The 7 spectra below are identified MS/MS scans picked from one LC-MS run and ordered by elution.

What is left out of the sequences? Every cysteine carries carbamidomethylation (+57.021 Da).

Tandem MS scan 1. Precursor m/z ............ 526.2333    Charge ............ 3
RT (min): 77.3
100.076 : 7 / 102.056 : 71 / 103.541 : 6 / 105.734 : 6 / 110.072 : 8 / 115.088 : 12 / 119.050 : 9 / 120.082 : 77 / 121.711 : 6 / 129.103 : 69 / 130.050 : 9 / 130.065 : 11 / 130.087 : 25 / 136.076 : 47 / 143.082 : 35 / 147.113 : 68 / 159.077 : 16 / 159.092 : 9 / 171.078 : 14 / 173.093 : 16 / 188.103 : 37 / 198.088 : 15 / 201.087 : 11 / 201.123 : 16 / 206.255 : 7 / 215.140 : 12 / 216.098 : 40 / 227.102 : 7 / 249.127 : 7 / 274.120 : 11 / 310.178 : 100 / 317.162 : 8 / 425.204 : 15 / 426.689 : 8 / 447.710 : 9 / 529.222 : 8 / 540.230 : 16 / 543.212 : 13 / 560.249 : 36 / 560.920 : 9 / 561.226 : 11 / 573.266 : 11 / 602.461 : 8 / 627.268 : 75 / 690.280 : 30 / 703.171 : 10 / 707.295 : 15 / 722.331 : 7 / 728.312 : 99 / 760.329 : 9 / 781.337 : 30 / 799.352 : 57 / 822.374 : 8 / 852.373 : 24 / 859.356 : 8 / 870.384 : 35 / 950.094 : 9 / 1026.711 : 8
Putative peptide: NTFGSAEAATSDDYK 0.99
Modifications: none
Peak assignments: 310.178 y2 | 728.312 y6 | 120.082 imm. F | 627.268 y5 | 102.056 imm. E | 129.103 y1-18 | 147.113 y1 | 799.352 y7 | 136.076 imm. Y | 216.098 b2 | 188.103 a2 | 560.249 b6-18 | 143.082 internal-AA | 870.384 y8 | 690.280 b7-17 | 781.337 y7-18 | 130.087 y1-17 | 852.373 y8-18 | 540.230 y4 | 159.077 internal-SA | 173.093 internal-AT | 425.204 y3 | 198.088 b2-18 | 707.295 b7 | 115.088 internal-AA-28 | 561.226 b6-17 | 201.087 internal-AE | 760.329 b8-18 | 426.689 y8-18^2+

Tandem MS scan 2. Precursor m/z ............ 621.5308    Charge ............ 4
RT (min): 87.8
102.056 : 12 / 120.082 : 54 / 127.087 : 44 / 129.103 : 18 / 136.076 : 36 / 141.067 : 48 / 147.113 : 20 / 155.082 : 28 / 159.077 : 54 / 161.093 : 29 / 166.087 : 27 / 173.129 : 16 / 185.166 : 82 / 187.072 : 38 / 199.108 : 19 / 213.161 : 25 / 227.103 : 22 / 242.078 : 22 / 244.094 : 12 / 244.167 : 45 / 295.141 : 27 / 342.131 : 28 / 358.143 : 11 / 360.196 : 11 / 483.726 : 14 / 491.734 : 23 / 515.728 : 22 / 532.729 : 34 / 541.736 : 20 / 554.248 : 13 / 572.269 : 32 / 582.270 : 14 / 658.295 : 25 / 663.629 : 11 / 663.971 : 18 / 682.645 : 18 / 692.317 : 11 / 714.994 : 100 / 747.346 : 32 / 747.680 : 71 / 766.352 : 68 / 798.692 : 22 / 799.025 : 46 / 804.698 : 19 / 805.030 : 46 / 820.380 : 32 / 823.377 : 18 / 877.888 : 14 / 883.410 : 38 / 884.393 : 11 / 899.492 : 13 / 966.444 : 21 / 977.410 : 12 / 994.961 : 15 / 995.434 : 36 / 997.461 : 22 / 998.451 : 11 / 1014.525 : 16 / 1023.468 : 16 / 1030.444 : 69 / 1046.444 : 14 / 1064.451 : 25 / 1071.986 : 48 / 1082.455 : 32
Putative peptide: ADGPPGPHDGGDRPSAEARQDAYF 0.90
Modifications: none
Peak assignments: 714.994 y20^3+ | 747.680 y21^3+ M+1 | 766.352 y22^3+ | 159.077 a2 | 120.082 imm. F | 1071.986 y20^2+ | 805.030 y23^3+ M+1 | 187.072 b2 | 136.076 imm. Y | 747.346 y21^3+ | 820.380 y15^2+ | 166.087 y1 | 804.698 y23^3+ | 682.645 y19^3+ | 1023.468 y19^2+ | 994.961 y18^2+ | 877.888 y16^2+ | 244.094 b3 | 102.056 imm. E | 663.629 y18^3+

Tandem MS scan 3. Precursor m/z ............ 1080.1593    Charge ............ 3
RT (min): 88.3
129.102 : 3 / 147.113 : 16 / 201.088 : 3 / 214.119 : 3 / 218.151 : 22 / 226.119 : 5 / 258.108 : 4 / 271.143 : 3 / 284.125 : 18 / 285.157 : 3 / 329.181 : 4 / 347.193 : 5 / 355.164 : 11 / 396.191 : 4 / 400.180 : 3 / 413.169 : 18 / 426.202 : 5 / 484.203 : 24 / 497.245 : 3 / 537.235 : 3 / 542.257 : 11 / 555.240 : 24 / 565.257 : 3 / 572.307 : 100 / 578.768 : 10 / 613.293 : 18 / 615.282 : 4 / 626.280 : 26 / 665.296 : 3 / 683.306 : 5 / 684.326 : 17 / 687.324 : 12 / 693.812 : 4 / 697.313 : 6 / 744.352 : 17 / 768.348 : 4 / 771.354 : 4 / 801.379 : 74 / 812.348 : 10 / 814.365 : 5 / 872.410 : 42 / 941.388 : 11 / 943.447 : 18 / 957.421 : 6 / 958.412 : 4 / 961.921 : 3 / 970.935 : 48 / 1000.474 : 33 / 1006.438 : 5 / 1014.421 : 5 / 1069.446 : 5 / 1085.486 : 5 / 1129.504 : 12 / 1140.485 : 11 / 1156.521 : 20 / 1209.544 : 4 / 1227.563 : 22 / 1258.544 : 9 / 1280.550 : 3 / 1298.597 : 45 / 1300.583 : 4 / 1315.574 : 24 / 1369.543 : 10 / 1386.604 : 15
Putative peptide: AAAAEAGAASGEQAAAPGEEAAAGEEGAAGGDPQEAK 0.99
Modifications: none
Peak assignments: 572.307 y5 | 801.379 y8 | 970.935 y21^2+ | 1298.597 b16 | 872.410 y9 | 1000.474 y11 | 1315.574 y14 | 484.203 internal-PGEEA | 555.240 internal-PGEEAA | 1227.563 b15 | 218.151 y2 | 1156.521 b14 | 413.169 internal-PGEE | 284.125 internal-PGE | 943.447 y10 | 613.293 b8 | 744.352 y7 | 684.326 b9 | 147.113 y1 | 1386.604 y15 | 687.324 y6 | 1129.504 y12 | 355.164 internal-PQE | 542.257 b7 | 1258.544 y13 | 957.421 b12 | 347.193 y3 | 1085.486 b13 | 226.119 internal-PQ | 1006.438 y22^2+ | 329.181 y3-18 | 396.191 b5-18 | 258.108 internal-EQ | 693.812 y15^2+ | 771.354 b10 | 1209.544 b15-18 | 129.102 y1-18 | 565.257 y12^2+ | 285.157 b4 | 961.921 y21-18^2+ | 214.119 b3 | 400.180 internal-EQAA | 201.088 internal-AE

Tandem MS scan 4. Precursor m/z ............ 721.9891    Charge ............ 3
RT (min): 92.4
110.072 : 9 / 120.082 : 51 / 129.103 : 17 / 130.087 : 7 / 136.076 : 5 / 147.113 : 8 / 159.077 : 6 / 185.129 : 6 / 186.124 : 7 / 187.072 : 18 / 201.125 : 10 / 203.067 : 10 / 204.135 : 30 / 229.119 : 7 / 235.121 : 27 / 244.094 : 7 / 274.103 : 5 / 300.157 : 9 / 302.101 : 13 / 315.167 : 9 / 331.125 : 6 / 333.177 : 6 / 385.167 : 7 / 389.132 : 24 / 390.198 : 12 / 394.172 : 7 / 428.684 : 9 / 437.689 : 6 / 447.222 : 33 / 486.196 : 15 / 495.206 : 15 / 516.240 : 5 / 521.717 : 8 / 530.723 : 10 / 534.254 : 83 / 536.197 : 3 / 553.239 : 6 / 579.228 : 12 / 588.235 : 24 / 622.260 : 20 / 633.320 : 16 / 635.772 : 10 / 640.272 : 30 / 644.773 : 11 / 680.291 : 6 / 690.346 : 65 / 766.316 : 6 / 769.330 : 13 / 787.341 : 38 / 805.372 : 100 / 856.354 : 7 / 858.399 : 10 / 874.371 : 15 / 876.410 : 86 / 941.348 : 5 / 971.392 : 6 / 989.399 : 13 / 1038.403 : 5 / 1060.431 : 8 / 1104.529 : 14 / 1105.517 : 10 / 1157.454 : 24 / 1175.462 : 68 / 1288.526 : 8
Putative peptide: HPSSSGSFSDADLADGVSGGEGK 0.99
Modifications: none
Peak assignments: 805.372 y9 | 876.410 y10 | 534.254 y6 | 1175.462 b12 | 690.346 y8 | 120.082 imm. F | 787.341 b8 | 447.222 y5 | 204.135 y2 | 640.272 b7 | 235.121 b2 | 389.132 internal-SDAD | 1157.454 b12-18 | 588.235 b12^2+ | 622.260 b7-18 | 187.072 internal-DA | 129.103 y1-18 | 633.320 y7 | 486.196 b10-18^2+ | 495.206 b10^2+ | 874.371 b9 | 1104.529 y12 | 989.399 b10 | 302.101 internal-DAD | 769.330 b8-18 | 579.228 b12-18^2+ | 390.198 y4 | 644.773 b13^2+ | 858.399 y10-18 | 203.067 internal-SD | 530.723 b11^2+ | 201.125 internal-DL-28 | 635.772 b13-18^2+ | 300.157 internal-ADL | 428.684 b9-18^2+ | 110.072 imm. H | 315.167 y3-18 | 1060.431 b11 | 147.113 y1 | 521.717 b11-18^2+ | 229.119 internal-DL | 856.354 b9-18 | 186.124 y2-18 | 130.087 y1-17 | 385.167 b8-18^2+ | 394.172 b8^2+ | 244.094 internal-ADG | 333.177 y3 | 437.689 b9^2+ | 971.392 b10-18 | 680.291 b14^2+ | 766.316 b16^2+ | 185.129 internal-LA | 553.239 b6 | 331.125 internal-SGGE | 159.077 internal-DA-28 | 274.103 internal-SDA | 516.240 y6-18

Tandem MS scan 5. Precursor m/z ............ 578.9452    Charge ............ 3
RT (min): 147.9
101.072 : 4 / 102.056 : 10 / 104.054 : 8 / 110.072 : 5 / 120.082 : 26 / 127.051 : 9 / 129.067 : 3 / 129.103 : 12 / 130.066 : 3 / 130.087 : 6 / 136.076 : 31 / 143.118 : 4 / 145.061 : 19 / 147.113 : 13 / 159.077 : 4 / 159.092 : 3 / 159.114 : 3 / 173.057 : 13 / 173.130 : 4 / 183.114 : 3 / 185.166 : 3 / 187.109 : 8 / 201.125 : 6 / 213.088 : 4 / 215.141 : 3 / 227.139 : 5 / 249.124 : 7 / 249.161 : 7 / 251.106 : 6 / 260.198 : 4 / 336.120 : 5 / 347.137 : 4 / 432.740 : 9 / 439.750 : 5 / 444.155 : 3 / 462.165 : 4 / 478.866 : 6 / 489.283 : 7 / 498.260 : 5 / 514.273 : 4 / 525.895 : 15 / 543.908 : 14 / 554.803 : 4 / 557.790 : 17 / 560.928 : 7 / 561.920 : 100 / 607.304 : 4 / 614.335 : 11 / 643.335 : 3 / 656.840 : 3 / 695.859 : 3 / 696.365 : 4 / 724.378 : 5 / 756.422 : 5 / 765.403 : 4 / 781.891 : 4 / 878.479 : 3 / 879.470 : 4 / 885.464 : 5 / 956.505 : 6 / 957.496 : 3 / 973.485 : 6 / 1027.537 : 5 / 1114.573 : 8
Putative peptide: DGN[+0.9840]GYISAAELRHVMT 0.99
Modifications: deamidation on N3
Peak assignments: 136.076 imm. Y | 145.061 a2 | 557.790 y10^2+ | 173.057 b2 | 614.335 y11^2+ | 102.056 y1-18 | 1114.573 y10 | 104.054 imm. M | 956.505 y8 | 251.106 y2 | 756.422 y6 | 336.120 internal-N[+0.9840]GY | 1027.537 y9 | 724.378 y13^2+ | 110.072 imm. H | 885.464 y7 | 781.891 y14^2+ | 514.273 y9^2+ | 696.365 y12^2+ M+1 | 643.335 y5 | 695.859 y12^2+

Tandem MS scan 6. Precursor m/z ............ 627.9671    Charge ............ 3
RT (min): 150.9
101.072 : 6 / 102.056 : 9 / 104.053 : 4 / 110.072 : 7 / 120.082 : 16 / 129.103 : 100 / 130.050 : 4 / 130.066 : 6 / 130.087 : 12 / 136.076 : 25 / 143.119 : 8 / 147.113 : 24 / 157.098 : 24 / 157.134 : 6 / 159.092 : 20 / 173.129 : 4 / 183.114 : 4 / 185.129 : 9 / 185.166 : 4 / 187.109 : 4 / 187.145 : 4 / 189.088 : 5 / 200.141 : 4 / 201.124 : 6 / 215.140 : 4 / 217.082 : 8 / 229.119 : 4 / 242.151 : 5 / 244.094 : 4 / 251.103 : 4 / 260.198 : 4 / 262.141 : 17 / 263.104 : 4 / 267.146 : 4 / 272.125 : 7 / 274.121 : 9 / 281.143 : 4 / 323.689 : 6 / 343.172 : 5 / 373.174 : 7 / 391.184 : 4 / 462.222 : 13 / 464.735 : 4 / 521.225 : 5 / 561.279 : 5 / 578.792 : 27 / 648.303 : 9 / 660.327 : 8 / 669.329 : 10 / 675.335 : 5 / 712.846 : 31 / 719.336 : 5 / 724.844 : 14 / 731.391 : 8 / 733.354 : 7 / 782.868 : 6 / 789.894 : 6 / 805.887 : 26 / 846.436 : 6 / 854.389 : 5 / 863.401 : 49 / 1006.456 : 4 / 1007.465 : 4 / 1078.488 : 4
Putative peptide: GVDWSLREGYAWAEDK 0.99
Modifications: none
Peak assignments: 129.103 a2 | 863.401 y14^2+ | 712.846 y12^2+ | 805.887 y13^2+ | 136.076 imm. Y | 157.098 b2 | 147.113 y1 | 159.092 imm. W | 262.141 y2 | 462.222 y4 | 130.087 y1-17 | 669.329 y11^2+ | 648.303 y5 | 102.056 imm. E | 274.121 internal-WS | 660.327 y11-18^2+ | 272.125 b3 | 373.174 y3-18 | 201.124 internal-SL | 854.389 y14-18^2+ | 343.172 internal-REG | 719.336 y6 | 183.114 internal-SL-18 | 173.129 internal-SL-28 | 391.184 y3

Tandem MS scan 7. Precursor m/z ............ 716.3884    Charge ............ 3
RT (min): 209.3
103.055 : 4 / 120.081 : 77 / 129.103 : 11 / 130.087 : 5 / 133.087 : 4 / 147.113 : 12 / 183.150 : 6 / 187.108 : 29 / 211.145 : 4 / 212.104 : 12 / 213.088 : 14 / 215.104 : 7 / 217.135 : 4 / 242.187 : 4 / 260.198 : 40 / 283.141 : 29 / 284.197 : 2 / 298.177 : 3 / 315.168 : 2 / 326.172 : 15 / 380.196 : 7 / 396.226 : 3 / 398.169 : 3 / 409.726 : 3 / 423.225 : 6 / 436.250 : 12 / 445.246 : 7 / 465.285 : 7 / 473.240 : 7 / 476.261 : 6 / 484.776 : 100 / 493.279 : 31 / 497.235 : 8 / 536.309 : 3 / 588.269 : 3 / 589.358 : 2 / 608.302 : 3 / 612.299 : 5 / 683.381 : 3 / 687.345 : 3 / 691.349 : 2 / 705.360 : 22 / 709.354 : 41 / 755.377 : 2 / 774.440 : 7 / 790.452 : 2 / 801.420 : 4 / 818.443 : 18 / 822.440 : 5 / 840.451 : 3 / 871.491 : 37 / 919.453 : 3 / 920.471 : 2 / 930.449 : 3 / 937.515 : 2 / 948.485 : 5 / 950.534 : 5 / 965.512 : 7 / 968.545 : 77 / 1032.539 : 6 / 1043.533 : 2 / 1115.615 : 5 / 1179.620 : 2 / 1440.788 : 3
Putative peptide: DVPNAPIPDLFPPGQITDLK 0.99
Modifications: none
Peak assignments: 484.776 y9^2+ | 968.545 y9 | 120.081 imm. F | 260.198 y2 | 871.491 y8 | 493.279 internal-PNAPI | 187.108 a2 | 283.141 internal-PNA | 326.172 internal-IPD | 213.088 internal-PD | 147.113 y1 | 212.104 internal-PN | 436.250 y8^2+ | 129.103 y1-18 | 497.235 b5 | 473.240 internal-PDLF | 774.440 y7 | 380.196 internal-PNAP | 215.104 b2 | 476.261 y9-17^2+ | 423.225 internal-PIPD | 1032.539 b10 | 183.150 internal-PI-28 | 130.087 y1-17 | 612.299 internal-PGQITD | 950.534 y9-18 | 1115.615 y10 | 211.145 internal-PI | 242.187 y2-18 | 396.226 internal-NAPI | 536.309 internal-PIPDL | 919.453 b9 | 1440.788 y13 | 683.381 internal-PIPDLF | 1179.620 b11 | 589.358 y5

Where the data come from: Material from Homo sapiens was analysed. Sample details: material: colorectal tissue, microdissected cells (FFPE); clinical group: adenoma. Fragmentation | HCD.